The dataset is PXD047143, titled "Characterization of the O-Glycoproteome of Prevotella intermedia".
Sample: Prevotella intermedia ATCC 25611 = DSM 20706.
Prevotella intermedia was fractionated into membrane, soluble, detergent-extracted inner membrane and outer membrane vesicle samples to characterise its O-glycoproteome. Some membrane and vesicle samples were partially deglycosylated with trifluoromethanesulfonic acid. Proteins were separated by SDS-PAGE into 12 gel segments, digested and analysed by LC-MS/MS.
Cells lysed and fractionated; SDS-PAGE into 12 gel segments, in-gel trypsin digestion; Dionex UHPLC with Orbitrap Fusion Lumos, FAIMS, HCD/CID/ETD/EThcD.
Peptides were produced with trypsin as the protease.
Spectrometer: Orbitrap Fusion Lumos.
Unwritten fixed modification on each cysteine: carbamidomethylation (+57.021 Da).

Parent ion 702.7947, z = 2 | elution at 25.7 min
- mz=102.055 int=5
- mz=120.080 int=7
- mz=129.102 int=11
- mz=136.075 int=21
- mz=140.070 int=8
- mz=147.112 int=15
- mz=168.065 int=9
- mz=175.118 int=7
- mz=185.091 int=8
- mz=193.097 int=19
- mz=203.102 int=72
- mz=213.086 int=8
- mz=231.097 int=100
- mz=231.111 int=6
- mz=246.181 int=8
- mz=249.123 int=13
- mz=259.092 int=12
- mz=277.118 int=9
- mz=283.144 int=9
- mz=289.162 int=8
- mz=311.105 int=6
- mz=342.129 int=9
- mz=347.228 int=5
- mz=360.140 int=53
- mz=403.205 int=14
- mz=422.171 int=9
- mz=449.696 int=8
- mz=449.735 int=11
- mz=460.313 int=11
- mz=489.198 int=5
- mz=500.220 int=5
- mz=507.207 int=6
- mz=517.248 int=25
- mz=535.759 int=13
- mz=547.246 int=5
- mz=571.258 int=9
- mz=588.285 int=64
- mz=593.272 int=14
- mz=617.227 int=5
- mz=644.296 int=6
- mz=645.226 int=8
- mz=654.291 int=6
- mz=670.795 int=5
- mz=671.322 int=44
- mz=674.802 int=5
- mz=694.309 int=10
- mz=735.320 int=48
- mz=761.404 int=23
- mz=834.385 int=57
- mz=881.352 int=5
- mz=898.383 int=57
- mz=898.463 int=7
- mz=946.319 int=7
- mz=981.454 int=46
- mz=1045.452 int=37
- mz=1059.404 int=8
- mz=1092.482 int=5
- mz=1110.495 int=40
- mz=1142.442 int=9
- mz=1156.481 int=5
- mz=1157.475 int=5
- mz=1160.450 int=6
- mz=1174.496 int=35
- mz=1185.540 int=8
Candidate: TEEFYM[+15.9949]ANNNR [secure]
Modifications: oxidation on M6
Calculated mass: 1403.5776 Da
Error: -1.9 ppm
Cleavages seen: 9 of 10
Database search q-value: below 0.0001
Protein: Protein translocase subunit SecA (secA, A0A0T7APW0)
Precursor neutral mass: 1403.575 Da
Peak identities:
102.055: E immonium
120.080: F immonium
136.075: Y immonium
175.118: y1
203.102: a2
213.086: b2-18
231.097: b2
249.123: internal EF-28
259.092: internal EE
277.118: internal EF
289.162: y2
311.105: internal YM[+15.9949]
342.129: b3-18
360.140: b3
403.205: y3
449.696: y7^2+
489.198: b4-18
500.220: y4-17
507.207: b4
517.248: y4
571.258: y5-17
588.285: y5
670.795: prec-64^2+
671.322: y6-64
735.320: y6
834.385: y7-64
881.352: y7-17
898.383: y7
981.454: y8-64
1045.452: y8
1110.495: y9-64
1156.481: y9-18
1157.475: y9-17
1174.496: y9
Looks chimeric with: GYDGNHGEDITVK (2+, m/z 702.82): y1 147.112, y2 246.181, y3 347.228, y4 460.313, y7 761.404, y8 898.463